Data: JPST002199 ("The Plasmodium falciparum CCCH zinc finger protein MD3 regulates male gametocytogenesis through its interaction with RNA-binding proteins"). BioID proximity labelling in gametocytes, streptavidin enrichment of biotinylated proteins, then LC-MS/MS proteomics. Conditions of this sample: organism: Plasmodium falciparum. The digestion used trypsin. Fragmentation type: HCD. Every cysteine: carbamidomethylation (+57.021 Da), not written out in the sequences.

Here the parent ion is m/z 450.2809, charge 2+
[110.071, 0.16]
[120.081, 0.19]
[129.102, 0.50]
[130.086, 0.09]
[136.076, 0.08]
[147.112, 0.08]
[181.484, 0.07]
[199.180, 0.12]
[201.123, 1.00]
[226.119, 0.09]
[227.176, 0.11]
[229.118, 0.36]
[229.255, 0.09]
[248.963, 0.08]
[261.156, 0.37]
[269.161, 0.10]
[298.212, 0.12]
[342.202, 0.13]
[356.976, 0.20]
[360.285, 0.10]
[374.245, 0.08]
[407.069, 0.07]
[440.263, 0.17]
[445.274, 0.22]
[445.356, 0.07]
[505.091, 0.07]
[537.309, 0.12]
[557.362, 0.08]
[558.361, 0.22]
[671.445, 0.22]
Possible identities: {"DLLLAINK": "99%"}
Mods: none
Formula: C41H74N10O12
Theoretical neutral mass: 898.5488 Da
Precursor error: -1.7 ppm
Backbone bonds with an ion: 5 of 7
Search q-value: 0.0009
Fragment assignments: 147.112 = y(1)+, 261.156 = y(2)+, 445.274 = y(4)+, 558.361 = y(5)+, 671.445 = y(6)+, 229.118 = b(2)+, 342.202 = b(3)+, 129.102 = y(1)-H2O+, 130.086 = y(1)-NH3+, 201.123 = a(2)+, 199.180 = internal LL-CO, 227.176 = internal LL, 298.212 = internal LLA